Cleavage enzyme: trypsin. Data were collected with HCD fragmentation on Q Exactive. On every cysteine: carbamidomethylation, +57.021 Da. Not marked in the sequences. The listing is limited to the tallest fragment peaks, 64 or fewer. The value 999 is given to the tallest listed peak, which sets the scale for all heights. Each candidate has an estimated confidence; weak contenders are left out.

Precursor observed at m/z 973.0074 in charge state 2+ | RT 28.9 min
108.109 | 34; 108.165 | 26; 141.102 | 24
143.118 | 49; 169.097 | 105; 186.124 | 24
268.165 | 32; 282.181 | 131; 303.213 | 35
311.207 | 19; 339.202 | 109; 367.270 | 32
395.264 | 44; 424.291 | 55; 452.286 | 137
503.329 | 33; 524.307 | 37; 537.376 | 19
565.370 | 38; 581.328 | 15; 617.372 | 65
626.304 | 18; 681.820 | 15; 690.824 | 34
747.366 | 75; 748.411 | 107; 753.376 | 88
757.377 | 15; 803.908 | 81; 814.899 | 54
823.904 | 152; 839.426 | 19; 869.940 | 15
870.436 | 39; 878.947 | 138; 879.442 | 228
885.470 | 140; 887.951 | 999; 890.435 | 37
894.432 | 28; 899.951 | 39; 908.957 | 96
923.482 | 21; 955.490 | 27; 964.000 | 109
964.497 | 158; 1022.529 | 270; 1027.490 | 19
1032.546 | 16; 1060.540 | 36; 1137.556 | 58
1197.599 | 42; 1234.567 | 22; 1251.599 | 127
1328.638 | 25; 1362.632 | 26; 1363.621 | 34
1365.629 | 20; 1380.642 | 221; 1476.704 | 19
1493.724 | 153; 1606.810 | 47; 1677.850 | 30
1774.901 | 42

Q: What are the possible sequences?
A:
* GIPALIENDHHMNSIRK (99%)

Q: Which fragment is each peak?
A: 303.21 = y(2) +RK; 503.33 = y(4) +SI; 617.37 = y(5) +N; 748.41 = y(6) +M; 885.47 = y(7) +H; 1022.53 = y(8) +H; 1137.56 = y(9) +D; 1251.60 = y(10) +N; 626.30 = y(10)++; 1380.64 = y(11) +E; 690.82 = y(11)++; 1493.72 = y(12) +I; 747.37 = y(12)++; 1606.81 = y(13) +L; 803.91 = y(13)++; 1677.85 = y(14) +A; 839.43 = y(14)++; 1774.90 = y(15) +P; 887.95 = y(15)++; 268.17 = b(3) +GIP; 339.20 = b(4) +A; 452.29 = b(5) +L; 565.37 = b(6) +I; 923.48 = b(9) +END; 1060.54 = b(10) +H; 1197.60 = b(11) +H; 1328.64 = b(12) +M; 899.95 = b(16)++; 1234.57 = y(10)-NH3; 1362.63 = y(11)-H2O; 1363.62 = y(11)-NH3; 681.82 = y(11)-H2O++; 1476.70 = y(12)-NH3; 878.95 = y(15)-H2O++; 879.44 = y(15)-NH3++; 143.12 = a(2); 311.21 = a(4); 424.29 = a(5); 537.38 = a(6); 1032.55 = a(10); 964.00 = prec-H2O++; 964.50 = prec-NH3++; 141.10 = internal-PA-CO; 169.10 = internal-PA; 282.18 = internal-IPA; 395.26 = internal-IPAL; 524.31 = internal-PALIE

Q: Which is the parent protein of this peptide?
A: Glycogen debranching enzyme (AGL, P35573), residues 270 to 286.

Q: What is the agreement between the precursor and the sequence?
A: We calculate m/z 973.0073, so the error is +0.1 ppm.

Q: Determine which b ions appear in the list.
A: b3, b4, b5, b6, b9, b10, b11, b12 and b16.

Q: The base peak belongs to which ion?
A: The peak at m/z 887.951 is assigned to y(15)++, which represents the last 15 residues (PALIENDHHMNSIRK), charge 2+.